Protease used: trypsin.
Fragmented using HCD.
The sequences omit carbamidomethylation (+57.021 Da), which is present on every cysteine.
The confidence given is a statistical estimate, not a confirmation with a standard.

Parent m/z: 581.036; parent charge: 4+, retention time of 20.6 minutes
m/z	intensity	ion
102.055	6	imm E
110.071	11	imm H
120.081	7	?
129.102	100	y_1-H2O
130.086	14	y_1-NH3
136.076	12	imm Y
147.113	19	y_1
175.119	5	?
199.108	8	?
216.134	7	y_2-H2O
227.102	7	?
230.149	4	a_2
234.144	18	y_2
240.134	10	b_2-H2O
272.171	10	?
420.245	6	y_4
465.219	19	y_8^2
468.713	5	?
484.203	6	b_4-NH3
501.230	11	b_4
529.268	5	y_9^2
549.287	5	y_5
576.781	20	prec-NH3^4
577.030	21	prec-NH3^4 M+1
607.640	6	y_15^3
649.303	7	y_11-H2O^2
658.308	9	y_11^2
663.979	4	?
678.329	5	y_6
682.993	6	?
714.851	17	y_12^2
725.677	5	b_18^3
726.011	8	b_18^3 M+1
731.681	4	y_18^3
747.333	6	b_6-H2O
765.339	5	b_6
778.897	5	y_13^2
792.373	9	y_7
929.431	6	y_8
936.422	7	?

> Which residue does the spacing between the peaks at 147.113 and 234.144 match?
The observed gap, 87.031, agrees with the residue mass of serine (S), 87.032.

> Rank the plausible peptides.
KEQDYTKLEEKHNEESVSK
Assignment confidence: 0.99

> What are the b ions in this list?
b4, b6 and b18.

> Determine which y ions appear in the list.
y1, y2, y4, y5, y6, y7, y8, y9, y11, y12, y13, y15 and y18.